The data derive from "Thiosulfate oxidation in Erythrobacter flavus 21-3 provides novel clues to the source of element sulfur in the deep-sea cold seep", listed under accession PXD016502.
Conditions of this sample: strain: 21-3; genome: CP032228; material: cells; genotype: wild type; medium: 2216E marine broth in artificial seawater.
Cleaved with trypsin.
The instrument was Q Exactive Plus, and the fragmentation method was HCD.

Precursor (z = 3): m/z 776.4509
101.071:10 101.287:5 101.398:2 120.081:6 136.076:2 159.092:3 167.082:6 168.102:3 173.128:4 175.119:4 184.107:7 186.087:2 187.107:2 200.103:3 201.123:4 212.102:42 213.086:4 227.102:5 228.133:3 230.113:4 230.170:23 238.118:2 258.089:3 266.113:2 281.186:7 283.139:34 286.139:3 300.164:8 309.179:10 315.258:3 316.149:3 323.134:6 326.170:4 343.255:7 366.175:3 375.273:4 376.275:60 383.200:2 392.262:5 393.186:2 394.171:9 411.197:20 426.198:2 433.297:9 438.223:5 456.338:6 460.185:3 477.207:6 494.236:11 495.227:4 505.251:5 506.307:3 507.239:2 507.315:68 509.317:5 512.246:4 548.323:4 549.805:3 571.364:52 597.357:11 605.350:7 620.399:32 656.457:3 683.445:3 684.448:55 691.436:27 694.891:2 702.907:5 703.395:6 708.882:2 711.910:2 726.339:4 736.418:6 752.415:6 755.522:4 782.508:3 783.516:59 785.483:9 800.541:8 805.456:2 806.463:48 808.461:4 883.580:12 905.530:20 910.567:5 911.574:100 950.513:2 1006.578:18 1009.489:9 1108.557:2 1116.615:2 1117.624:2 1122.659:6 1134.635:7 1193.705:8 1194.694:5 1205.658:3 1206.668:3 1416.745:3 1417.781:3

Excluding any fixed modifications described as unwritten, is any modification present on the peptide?
Yes, the peptide has a TMT 6/10/11-plex tag on the N-terminus and a TMT 6/10/11-plex tag on K17.

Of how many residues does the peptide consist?
Residue count: 17.

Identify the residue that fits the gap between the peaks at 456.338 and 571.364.
The gap is 115.026, which matches aspartate (D), residue mass 115.027.

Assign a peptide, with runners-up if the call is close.
(+229.16)-LLDIVQPNAQTVDALMK(+229.16)
ID confidence: 0.99

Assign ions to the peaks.
911.574 is b6, 507.315 is y2, 376.275 is y1, 783.516 is b5, 684.448 is b4, 571.364 is b3, 806.463 is y5, 212.102 is internal PN, 283.139 is internal PNA, 620.399 is y3, 691.436 is y4, 230.170 is whole tag, 411.197 is internal QPNA, 905.530 is y6, 1006.578 is y7, 883.580 is a6, 101.071 is immonium Q, 1193.705 is b9, 1134.635 is y8, 184.107 is internal PN-CO, 343.255 is b1, 1122.659 is b8, 456.338 is b2, 173.128 is internal TV-CO, 230.113 is internal QT, 512.246 is internal PNAQT, 201.123 is internal TV, 755.522 is a5, 200.103 is internal AQ, 316.149 is internal TVD, 315.258 is a1, 228.133 is internal VQ, 656.457 is a4, 286.139 is internal VDA, 708.882 is y11^2+, 186.087 is internal NA

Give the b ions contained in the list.
b1, b2, b3, b4, b5, b6, b8 and b9.

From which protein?
Small ribosomal subunit protein uS10 (rpsJ, A0A222ETU2), residues 73 to 89.

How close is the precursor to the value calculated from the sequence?
The m/z calculates to 776.4518, so the error is -1.2 ppm.

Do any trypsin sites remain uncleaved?
None were missed.